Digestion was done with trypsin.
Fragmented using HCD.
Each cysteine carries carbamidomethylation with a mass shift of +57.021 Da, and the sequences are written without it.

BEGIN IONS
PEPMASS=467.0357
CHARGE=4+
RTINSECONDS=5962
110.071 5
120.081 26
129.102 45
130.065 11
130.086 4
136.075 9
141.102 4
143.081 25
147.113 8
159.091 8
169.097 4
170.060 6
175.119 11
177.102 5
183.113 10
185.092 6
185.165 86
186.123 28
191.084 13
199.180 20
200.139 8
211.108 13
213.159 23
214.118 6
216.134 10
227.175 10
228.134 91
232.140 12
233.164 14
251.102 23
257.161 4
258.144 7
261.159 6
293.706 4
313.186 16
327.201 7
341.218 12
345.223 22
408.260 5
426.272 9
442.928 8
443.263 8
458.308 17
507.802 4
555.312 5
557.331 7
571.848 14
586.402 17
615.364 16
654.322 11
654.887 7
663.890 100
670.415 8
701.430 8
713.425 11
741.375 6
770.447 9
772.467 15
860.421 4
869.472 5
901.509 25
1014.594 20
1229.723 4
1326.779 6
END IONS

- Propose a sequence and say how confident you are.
  VILNVPSKLEADKIIGR
Assignment confidence: firm, 99%

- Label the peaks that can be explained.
  y1 (175.119), y2 (232.140), y3 (345.223), y4 (458.308), y5 (586.402), y5(2+) (293.706), y6 (701.430), y7 (772.467), y8 (901.509), y9 (1014.594), y9(2+) (507.802), y10(2+) (571.848), y11 (1229.723), y11(2+) (615.364), y12 (1326.779), y12(2+) (663.890), y12(3+) (442.928), y13(2+) (713.425), y14(2+) (770.447), b2 (213.159), b8(2+) (426.272), y12-H2O(2+) (654.887), a2 (185.165), int PS (185.092), int NV-CO (186.123), int IL-CO (199.180), int LN-CO (200.139), int NV (214.118), int SK (216.134), int IL (227.175), int LN (228.134), int PSK (313.186), int LNV (327.201), int ILN (341.218), int PSKLE (555.312), y12(3+)+i (443.263)

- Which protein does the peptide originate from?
  Desmocollin-3 (DSC3, Q14574), residues 35 to 51.

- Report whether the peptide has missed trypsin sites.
  2, namely after K8 and K13.

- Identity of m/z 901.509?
  The peak at m/z 901.509 is assigned to y8, which represents the last 8 residues (EADKIIGR), charge 1+.